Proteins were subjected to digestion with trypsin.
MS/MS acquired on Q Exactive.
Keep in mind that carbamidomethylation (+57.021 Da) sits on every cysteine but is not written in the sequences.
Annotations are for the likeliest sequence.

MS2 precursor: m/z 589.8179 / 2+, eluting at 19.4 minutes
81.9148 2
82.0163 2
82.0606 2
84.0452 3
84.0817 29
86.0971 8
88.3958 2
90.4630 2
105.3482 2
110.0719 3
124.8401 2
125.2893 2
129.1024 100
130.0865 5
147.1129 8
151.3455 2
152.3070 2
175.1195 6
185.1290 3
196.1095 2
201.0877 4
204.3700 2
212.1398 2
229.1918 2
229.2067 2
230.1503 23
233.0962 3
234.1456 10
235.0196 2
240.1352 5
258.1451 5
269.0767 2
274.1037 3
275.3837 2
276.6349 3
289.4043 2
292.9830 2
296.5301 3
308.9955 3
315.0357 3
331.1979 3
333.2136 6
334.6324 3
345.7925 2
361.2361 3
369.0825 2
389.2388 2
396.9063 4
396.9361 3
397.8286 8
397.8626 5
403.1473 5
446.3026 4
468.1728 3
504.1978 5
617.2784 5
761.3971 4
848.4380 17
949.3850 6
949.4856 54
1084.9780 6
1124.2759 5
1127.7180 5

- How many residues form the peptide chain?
  Length: 11 residues.

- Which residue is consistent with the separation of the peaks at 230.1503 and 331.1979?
  Observed 101.0476, residue mass 101.0477, matched to threonine (T).

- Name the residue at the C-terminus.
  Lysine, symbol K.

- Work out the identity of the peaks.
  - 147.11: y1
- 234.15: y2
- 333.21: y3
- 446.30: y4
- 848.44: y8
- 949.49: y9
- 230.15: b2
- 331.20: b3
- 129.10: y1-H2O
- 130.09: y1-NH3
- 212.14: b2-H2O
- 274.10: int(SAD)
- 403.15: int(SADE)
- 84.05: imm E-H2O
- 84.08: imm K-NH3
- 86.10: imm L/I

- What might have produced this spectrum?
  TKTSADEIVSK (0.99)

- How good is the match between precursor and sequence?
  Theoretical m/z 589.8168; mass error +1.9 ppm.

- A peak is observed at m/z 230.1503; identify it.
  The ion b2 gives the peak at m/z 230.1503; it corresponds to the first 2 residues (TK), charge 1+.